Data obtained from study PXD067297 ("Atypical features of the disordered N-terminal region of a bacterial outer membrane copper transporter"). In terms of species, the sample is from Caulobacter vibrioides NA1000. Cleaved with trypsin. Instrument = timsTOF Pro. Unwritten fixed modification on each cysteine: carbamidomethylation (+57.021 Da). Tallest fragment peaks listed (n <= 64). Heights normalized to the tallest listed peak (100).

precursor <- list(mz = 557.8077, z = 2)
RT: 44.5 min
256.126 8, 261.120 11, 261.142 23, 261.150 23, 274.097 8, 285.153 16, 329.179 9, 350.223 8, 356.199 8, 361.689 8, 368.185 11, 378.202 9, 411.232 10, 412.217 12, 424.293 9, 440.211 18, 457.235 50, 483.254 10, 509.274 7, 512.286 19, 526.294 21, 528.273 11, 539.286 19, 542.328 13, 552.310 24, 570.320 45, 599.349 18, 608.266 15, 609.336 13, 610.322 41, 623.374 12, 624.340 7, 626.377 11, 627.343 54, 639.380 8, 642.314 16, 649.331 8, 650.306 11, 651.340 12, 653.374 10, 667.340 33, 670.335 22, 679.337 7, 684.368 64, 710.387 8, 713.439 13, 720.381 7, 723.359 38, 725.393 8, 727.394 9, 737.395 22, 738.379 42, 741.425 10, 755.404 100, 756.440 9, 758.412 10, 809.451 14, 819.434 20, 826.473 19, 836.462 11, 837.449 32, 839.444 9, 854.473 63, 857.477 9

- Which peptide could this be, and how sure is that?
  NLTGAINAVIE [99%]

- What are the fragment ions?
  755.404 b8, 684.368 b7, 854.473 b9, 457.235 b5, 570.320 b6, 738.379 b8-NH3, 667.340 b7-NH3, 837.449 b9-NH3, 552.310 b6-H2O, 261.142 y2, 737.395 b8-H2O, 826.473 a9, 440.211 b5-NH3, 285.153 int(NAV), 542.328 a6, 836.462 b9-H2O, 368.185 b4-H2O, 528.273 y5-NH3, 329.179 b3